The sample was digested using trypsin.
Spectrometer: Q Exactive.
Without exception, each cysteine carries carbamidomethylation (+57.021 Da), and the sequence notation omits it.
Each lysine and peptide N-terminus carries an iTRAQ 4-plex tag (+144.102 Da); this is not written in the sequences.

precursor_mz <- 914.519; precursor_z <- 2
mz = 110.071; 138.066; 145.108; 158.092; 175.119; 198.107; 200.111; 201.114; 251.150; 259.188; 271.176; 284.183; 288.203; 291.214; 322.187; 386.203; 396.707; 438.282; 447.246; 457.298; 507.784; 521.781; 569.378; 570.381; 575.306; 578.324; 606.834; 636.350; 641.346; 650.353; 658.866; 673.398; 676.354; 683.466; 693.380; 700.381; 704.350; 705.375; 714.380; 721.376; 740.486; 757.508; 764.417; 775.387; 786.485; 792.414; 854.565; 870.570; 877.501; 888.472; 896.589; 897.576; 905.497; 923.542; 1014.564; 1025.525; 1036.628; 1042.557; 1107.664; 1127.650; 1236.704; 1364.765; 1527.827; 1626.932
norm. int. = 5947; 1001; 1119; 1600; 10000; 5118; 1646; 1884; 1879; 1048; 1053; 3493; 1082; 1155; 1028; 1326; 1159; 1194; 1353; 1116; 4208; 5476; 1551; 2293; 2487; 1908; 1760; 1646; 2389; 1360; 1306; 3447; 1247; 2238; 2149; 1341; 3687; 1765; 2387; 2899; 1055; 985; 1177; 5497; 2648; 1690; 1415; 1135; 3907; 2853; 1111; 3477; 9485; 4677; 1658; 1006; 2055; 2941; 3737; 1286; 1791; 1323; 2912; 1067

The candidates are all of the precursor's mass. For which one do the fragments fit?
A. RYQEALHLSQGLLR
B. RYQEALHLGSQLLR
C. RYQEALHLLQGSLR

Option: B; peptide: RYQEALHLGSQLLR. In terms of matched b and y ions, the counts are 18 for A, 20 for B and 17 for C.

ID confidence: 0.99
Matched peaks: 110.071 immonium H, 145.108 intact tag, 158.092 y1-NH3, 175.119 y1, 251.150 LH internal, 271.176 y2-NH3, 288.203 y2, 322.187 ALH internal, 386.203 LGSQ internal, 447.246 b2-NH3, 521.781 b7^2, 575.306 b3-NH3, 578.324 b8^2, 606.834 b9^2, 641.346 b10-H2O^2, 650.353 b10^2, 673.398 y6, 693.380 a4, 704.350 b4-NH3, 705.375 b11-H2O^2, 714.380 b11^2, 721.376 b4, 764.417 y13^2, 775.387 b5-NH3, 786.485 y7, 792.414 b5, 877.501 a6, 888.472 b6-NH3, 905.497 b6, 923.542 y8, 1014.564 a7, 1025.525 b7-NH3, 1036.628 y9, 1042.557 b7, 1107.664 y10, 1236.704 y11, 1364.765 y12, 1527.827 y13